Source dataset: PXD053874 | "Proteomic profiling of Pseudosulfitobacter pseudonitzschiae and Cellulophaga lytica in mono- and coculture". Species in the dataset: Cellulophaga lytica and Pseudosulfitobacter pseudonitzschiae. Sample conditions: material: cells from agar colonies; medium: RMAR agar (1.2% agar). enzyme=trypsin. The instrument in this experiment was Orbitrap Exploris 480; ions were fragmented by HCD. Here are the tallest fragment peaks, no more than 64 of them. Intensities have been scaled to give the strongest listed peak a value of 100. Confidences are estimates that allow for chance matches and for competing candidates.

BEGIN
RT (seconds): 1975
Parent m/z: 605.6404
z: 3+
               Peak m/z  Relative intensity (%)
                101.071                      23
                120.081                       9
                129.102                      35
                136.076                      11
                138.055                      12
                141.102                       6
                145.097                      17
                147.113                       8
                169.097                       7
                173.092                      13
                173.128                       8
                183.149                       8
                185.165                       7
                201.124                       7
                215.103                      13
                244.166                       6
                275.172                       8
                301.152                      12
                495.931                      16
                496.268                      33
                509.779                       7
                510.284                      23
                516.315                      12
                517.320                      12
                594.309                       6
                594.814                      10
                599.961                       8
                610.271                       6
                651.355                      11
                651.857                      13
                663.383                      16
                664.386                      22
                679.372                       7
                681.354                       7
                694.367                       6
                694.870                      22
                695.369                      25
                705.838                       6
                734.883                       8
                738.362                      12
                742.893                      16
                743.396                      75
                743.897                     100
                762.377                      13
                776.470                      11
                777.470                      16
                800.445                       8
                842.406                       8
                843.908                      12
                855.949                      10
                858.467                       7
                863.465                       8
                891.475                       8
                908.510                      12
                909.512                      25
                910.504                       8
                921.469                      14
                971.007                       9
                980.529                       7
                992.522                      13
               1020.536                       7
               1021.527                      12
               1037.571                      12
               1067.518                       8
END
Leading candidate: KYLDDISEIKNMMSK
Estimated probability: 90%
Formula: C78H131N19O26S2
Bond coverage: 7 of 14
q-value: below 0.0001
From protein: Brp/Blh family beta-carotene 15,15'-monooxygenase (Celly_2265, F0RG94)
Location: 5-19
Observed mass: 1813.899 Da
Peak identities: y1 at 147.11; y5 at 610.27; y6 at 738.36; y9 at 1067.52; y12^2+ at 705.84; y13^2+ at 762.38; y14^2+ at 843.91; y1-H2O at 129.10; b10-NH3^2+ at 594.81; parent-NH3^3+ at 599.96; imm. Y at 136.08
Likely also present: TAQMLFGAIGAK [z=2] - b2 at 173.09; y3 at 275.17; b3 at 301.15; y6 at 516.32; y7 at 663.38; y8 at 776.47